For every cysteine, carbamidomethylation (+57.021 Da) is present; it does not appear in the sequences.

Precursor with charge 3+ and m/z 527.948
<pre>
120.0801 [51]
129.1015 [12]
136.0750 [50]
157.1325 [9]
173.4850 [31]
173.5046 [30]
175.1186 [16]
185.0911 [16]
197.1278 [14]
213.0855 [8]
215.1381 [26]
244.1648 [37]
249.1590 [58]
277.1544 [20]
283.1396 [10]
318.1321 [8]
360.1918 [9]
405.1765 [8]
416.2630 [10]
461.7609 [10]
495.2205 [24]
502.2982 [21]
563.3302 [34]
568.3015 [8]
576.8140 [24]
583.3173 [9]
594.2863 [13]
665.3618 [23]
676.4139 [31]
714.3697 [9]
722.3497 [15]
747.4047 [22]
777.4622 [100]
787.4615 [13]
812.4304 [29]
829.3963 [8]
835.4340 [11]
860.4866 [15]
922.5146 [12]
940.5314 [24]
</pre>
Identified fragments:
* 244.1648 = y2
* 747.4047 = y6
* 860.4866 = y7
* 213.0855 = b2
* 495.2205 = b5
* 594.2863 = b6
* 722.3497 = b7
* 835.4340 = b8
* 129.1015 = y1-H2O
* 583.3173 = y5-NH3
* 185.0911 = a2
* 283.1396 = internal PAN
* 405.1765 = internal FQE
* 120.0801 = imm(F)
Interpretation: DPPANVQLFQEVPK
Certainty: very likely, 90%
Alternatives: none
Molecular formula: C72H112N18O22
Explained intensity: 29%
Backbone bonds with an ion: 6 of 13
Protein: Xanthine dehydrogenase/oxidase (Xdh, Q00519)
Location: 555-568
Neutral mass: 1580.822 Da
Order taken from the database: D1-P2, P3-N5, F9-V12, P13-K14

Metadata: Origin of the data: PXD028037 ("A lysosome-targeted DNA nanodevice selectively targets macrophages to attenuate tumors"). The origin of the sample is Mus musculus. Protein cleavage by trypsin. Data were collected with HCD fragmentation on Orbitrap Fusion Lumos.